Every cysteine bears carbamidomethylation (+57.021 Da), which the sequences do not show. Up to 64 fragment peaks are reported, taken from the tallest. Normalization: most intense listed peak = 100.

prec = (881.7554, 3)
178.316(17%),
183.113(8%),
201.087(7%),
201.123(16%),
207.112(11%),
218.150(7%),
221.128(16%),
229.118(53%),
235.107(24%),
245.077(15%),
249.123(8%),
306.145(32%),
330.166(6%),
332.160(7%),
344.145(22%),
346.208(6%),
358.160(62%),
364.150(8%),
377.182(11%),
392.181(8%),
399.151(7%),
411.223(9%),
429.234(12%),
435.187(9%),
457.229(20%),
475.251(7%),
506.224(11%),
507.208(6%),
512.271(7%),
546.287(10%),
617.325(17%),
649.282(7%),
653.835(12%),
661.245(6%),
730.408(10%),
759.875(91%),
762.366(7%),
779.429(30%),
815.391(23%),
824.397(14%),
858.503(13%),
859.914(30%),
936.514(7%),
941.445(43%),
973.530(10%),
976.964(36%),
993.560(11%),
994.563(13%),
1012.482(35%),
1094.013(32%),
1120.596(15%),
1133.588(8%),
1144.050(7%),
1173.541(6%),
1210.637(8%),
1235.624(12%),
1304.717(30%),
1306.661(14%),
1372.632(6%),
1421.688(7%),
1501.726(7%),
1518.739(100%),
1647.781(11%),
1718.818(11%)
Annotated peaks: y2 +AK = 218.150; y3 +Q = 346.208; y4 +E = 475.251; y5 +A = 546.287; y6 +A = 617.325; y7 +L = 730.408; y8 +K = 858.503; y9 +D = 973.530; y10 +F = 1120.596; y11 +D = 1235.624; y12 +A = 1306.661; y12++ = 653.835; y13 +D = 1421.688; y14 +P = 1518.739; y14++ = 759.875; y15 +E = 1647.781; y15++ = 824.397; y16 +A = 1718.818; y16++ = 859.914; y17++ +Y = 941.445; y18++ +A = 976.964; y19++ +A = 1012.482; y20++ +Y = 1094.013; b2 +LD = 229.118; b3 +E = 358.160; b4 +V = 457.229; b7 +YAA = 762.366; y14-NH3 = 1501.726; y15-H2O++ = 815.391; a2 = 201.123; a3 = 330.166; a4 = 429.234; int(AE) = 201.087; int(YA-CO) = 207.112; int(YA) = 235.107; int(DE) = 245.077; int(YAA) = 306.145; int(DEV) = 344.145; int(YAE) = 364.150; int(AAYA) = 377.182; int(EVY) = 392.181; int(PDAD) = 399.151; int(AYAE) = 435.187; int(DFDK) = 506.224; int(DEVY) = 507.208; int(PDADFD) = 661.245
First choice: LDEVYAAYAEPDADFDKLAAEQAK
Match probability: 0.99
Monoisotopic mass: 2642.2388 Da
Precursor mass error: +2.1 ppm
Matched intensity: 82%
Cleavages seen: 21 of 23
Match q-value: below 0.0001
Measured neutral mass: 2642.244 Da
Order not fixed by the main ion series: L1-D2, A23-K24
Probable co-eluting peptide: TFTVTEKPEVIDASELTPAVTTYK (3+), giving b2 = 249.123; y3 = 411.223; y4 = 512.271; y7 = 779.429; y9 = 993.560

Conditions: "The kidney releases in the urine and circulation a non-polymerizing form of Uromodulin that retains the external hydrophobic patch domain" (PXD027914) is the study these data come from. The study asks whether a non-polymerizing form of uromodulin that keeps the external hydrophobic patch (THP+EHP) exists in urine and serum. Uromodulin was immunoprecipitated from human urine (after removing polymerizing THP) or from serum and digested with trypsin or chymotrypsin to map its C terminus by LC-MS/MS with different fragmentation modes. Sample conditions: organism: Homo sapiens; method: Orbitrap Fusion Lumos, trypsin digest, EThcD. Enzyme used for proteolysis: trypsin. The fragmentation method was HCD.